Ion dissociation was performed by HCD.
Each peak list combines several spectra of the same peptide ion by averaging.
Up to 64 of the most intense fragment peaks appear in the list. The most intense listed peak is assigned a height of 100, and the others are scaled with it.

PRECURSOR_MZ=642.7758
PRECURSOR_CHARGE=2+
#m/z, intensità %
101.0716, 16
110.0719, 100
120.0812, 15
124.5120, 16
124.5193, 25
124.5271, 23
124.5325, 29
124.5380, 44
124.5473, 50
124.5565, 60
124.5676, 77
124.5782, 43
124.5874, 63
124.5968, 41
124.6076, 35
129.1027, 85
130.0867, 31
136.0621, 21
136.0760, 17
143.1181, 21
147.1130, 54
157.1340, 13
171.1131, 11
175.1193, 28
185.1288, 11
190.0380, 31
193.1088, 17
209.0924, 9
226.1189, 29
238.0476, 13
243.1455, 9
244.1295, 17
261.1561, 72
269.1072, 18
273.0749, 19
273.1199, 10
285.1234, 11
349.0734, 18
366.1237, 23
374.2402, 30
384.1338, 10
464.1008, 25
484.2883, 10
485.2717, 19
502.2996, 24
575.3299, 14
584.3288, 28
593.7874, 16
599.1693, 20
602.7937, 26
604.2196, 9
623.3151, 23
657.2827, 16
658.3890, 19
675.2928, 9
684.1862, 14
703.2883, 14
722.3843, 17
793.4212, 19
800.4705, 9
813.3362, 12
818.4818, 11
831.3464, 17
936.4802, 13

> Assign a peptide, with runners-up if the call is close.
1. H(+79.97)MDYGVQINK, probability 99%

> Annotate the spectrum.
m/z 147.1130: y1+
m/z 261.1561: y2+
m/z 374.2402: y3+
m/z 502.2996: y4+
m/z 658.3890: y6+
m/z 936.4802: y8+
m/z 349.0734: b2+
m/z 464.1008: b3+
m/z 684.1862: b5+
m/z 129.1027: y1-H2O+
m/z 130.0867: y1-NH3+
m/z 243.1455: y2-H2O+
m/z 244.1295: y2-NH3+
m/z 484.2883: y4-H2O+
m/z 485.2717: y4-NH3+
m/z 190.0380: a1+
m/z 593.7874: precursor-H3PO4++
m/z 101.0716: imm(Q)
m/z 110.0719: imm(H)
m/z 136.0760: imm(Y)